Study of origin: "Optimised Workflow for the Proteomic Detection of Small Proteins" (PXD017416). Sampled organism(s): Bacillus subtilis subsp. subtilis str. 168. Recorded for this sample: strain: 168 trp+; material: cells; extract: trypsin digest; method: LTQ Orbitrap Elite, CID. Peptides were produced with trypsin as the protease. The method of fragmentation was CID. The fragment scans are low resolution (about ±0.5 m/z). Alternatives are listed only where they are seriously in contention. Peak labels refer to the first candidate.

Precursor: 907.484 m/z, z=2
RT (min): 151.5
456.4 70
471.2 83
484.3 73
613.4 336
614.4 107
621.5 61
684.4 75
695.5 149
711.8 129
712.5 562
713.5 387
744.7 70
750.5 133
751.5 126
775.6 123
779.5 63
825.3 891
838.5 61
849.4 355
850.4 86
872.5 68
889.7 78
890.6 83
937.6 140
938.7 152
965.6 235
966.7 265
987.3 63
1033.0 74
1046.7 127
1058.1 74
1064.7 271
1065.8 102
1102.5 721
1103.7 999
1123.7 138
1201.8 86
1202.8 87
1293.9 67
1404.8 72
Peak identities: a4 456.4 | b4 484.3 | b5 613.4 | b5 M+1 614.4 | y5 621.5 | a6 684.4 | b6 712.5 | y6 750.5 | a8 838.5 | y7 849.4 | y7 M+1 850.4 | a9 937.6 | b9 965.6 | b10-H2O 1046.7 | b10 1064.7 | b10 M+1 1065.8 | y10 1102.5 | y11 1201.8 | b13-NH3 1404.8
Peptide matches: {"[Carbamidomethyl]-ALLEEVPGVVEVEQVF": "unlikely"}
Neutral mass: 1812.953 Da